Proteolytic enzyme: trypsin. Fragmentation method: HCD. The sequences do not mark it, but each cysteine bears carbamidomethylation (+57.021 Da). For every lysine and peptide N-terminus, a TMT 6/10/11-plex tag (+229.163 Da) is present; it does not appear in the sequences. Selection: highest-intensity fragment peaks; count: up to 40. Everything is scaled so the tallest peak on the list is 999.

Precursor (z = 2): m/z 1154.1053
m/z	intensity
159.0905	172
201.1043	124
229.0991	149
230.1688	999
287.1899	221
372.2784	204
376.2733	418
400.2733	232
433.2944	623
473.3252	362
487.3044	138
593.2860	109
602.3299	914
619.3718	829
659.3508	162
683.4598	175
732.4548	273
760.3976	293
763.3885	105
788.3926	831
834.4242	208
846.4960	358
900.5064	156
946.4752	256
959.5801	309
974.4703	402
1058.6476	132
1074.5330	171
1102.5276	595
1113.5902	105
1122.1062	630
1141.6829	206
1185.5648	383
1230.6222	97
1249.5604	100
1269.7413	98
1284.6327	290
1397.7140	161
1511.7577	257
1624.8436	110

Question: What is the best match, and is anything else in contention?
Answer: GLSDGEWQM(ox)VLNIWGK - 99%

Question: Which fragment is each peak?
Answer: 159.0905: immonium W, 230.1688: tag ion, 287.1899: b1, 372.2784: a2, 376.2733: y1, 400.2733: b2, 433.2944: y2, 487.3044: b3, 602.3299: b4, 619.3718: y3, 659.3508: b5, 732.4548: y4, 760.3976: a6, 788.3926: b6, 846.4960: y5, 946.4752: a7, 959.5801: y6, 974.4703: b7, 1058.6476: y7, 1074.5330: a8, 1102.5276: b8, 1122.1062: precursor-64^2+, 1141.6829: y8-64, 1185.5648: b9-64, 1249.5604: b9, 1269.7413: y9-64, 1284.6327: b10-64, 1397.7140: b11-64, 1511.7577: b12-64, 1624.8436: b13-64

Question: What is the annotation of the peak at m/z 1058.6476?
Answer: The m/z 1058.6476 peak is y7, meaning the last 7 residues (VLNIWGK), charge 1+.

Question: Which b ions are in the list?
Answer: b1, b2, b3, b4, b5, b6, b7, b8 and b9.

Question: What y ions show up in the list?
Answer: y1, y2, y3, y4, y5, y6 and y7.